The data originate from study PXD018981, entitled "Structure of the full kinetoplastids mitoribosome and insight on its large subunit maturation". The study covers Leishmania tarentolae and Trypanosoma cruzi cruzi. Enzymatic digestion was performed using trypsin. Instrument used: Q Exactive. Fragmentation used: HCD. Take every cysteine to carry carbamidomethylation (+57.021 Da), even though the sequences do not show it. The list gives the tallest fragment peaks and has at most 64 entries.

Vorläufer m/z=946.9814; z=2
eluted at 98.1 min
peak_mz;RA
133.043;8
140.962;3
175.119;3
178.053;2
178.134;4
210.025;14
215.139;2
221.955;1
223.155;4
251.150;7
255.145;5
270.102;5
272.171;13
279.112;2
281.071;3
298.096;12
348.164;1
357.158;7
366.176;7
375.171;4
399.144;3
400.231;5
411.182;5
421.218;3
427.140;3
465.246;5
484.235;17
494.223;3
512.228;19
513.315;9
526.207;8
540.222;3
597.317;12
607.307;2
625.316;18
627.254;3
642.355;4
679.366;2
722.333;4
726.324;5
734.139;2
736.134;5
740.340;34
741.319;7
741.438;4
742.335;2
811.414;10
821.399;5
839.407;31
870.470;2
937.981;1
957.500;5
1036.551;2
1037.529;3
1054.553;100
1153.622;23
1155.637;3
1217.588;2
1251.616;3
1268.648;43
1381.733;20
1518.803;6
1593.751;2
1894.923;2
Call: LTCHLDVPSEVELQPR (confident, 99%)
Monoisotopic mass: 1891.9462 Da | Explained intensity: 86% | Bonds covered: 13 of 15 | From protein: tRNA pseudouridine synthase A-like protein (LtaPh_1909300, A0A640KFM5) | Residues: 371-386 | Residues the ladder does not order: L1-T2, E10-V11
Fragment assignments: 133.043: imm(C(cam)); 175.119: y1; 215.139: b2; 223.155: int. HL-CO; 251.150: int. HL; 255.145: y2-NH3; 270.102: int. CH-CO; 272.171: y2; 298.096: int. CH; 357.158: b3-H2O; 366.176: int. HLD; 375.171: b3; 399.144: int. TCH; 400.231: y3; 411.182: int. CHL; 465.246: int. HLDV; 484.235: a4; 494.223: b4-H2O; 512.228: b4; 513.315: y4; 526.207: int. CHLD; 597.317: a5; 607.307: b5-H2O; 625.316: b5; 642.355: y5; 722.333: b6-H2O; 740.340: b6; 811.414: a7; 821.399: b7-H2O; 839.407: b7; 870.470: y7; 937.981: prec-H2O^2+; 957.500: y8; 1036.551: y9-H2O; 1037.529: y9-NH3; 1054.553: y9; 1153.622: y10; 1251.616: b11; 1268.648: y11; 1381.733: y12; 1518.803: y13